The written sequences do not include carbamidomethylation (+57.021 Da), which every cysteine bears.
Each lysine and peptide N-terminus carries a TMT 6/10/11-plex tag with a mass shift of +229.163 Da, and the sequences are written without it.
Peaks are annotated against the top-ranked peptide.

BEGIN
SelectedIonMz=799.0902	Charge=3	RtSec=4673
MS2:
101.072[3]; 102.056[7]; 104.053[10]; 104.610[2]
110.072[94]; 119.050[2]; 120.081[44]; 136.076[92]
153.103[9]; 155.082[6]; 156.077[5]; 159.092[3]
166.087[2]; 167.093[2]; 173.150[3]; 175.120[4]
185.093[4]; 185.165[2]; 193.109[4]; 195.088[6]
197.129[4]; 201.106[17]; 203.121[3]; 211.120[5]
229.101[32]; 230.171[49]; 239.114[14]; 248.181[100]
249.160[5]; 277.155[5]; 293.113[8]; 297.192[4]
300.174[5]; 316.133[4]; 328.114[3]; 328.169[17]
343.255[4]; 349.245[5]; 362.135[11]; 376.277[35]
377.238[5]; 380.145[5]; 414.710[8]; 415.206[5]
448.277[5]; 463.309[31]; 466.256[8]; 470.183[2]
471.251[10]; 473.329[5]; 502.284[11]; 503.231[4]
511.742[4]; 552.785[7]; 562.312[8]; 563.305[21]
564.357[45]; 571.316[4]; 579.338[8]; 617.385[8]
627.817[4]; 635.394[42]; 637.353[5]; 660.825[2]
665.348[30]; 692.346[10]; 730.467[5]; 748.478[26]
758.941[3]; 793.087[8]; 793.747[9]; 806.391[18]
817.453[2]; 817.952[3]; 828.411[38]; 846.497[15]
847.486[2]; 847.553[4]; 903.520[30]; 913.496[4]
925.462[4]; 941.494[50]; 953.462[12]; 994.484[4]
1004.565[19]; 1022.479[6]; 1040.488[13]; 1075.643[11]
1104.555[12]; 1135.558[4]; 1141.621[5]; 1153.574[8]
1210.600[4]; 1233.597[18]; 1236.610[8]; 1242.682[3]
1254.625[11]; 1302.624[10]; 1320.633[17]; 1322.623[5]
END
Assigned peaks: y(1)+ = 376.277 | y(2)+ = 463.309 | y(3)+ = 564.357 | y(4)+ = 635.394 | y(5)+ = 748.478 | y(6)+ = 847.553 | y(8)+ = 1075.643 | b(3)+ = 502.284 | b(4)+ = 665.348 | b(5)+ = 828.411 | b(6)+ = 941.494 | b(7)+ = 1104.555 | b(8)+ = 1233.597 | b(9)+ = 1320.633 | y(4)-H2O+ = 617.385 | y(5)-H2O+ = 730.467 | y(10)-H2O++ = 637.353 | b(9)-H2O+ = 1302.624 | a(6)+ = 913.496 | parent-H2O+++ = 793.087 | internal SPM = 316.133 | internal PMV = 328.169 | internal YES-H2O = 362.135 | internal YES = 380.145 | immonium Q = 101.072 | immonium E = 102.056 | immonium M = 104.053 | immonium Y = 136.076 | tag ion = 230.171
Best match: GSQYYLYESPMVLATSK, probability 99%
Bond coverage: 13 of 16 | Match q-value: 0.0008 | Protein: Hemopexin (hpxb, I3K1M4) | Residues whose order the peaks leave open: G1-Q3, P10-M11

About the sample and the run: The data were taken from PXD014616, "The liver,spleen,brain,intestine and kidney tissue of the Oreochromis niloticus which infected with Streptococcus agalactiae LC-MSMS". The biological source of the sample is Oreochromis niloticus niloticus. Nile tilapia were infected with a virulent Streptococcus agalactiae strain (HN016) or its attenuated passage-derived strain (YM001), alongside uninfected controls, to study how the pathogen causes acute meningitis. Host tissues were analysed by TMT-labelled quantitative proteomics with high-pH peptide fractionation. The enzyme used for digestion was trypsin. Fragment spectra were generated by HCD and measured on Q Exactive.